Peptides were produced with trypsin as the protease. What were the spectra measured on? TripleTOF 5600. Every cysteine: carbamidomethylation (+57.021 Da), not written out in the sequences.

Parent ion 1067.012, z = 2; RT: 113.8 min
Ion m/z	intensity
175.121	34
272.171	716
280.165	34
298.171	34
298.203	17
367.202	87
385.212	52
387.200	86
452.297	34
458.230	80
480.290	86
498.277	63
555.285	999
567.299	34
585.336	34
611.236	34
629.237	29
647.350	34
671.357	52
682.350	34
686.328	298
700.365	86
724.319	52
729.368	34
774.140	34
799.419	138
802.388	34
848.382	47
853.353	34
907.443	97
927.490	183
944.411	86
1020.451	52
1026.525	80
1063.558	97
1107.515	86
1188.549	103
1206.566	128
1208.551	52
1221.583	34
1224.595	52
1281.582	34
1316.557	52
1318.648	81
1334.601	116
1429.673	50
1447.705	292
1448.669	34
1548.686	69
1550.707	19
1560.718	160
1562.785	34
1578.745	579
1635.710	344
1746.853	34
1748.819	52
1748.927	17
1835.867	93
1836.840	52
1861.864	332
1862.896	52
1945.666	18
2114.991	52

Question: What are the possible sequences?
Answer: SPLSLSDDEYVQLMPADPR (0.98)

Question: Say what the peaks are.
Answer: 175.121 y1; 272.171 y2; 280.165 b3-H2O; 298.171 b3; 367.202 b4-H2O; 385.212 b4; 387.200 y3; 458.230 y4; 480.290 b5-H2O; 555.285 y5; 585.336 b6; 682.350 b7-H2O; 686.328 y6; 700.365 b7; 799.419 y7; 927.490 y8; 944.411 b9; 1026.525 y9; 1188.549 b11-H2O; 1206.566 b11; 1318.648 y11; 1334.601 b12; 1429.673 b13-H2O; 1447.705 b13; 1548.686 y13; 1560.718 b14-H2O; 1578.745 b14; 1635.710 y14; 1746.853 b16; 1748.819 y15; 1835.867 y16; 1861.864 b17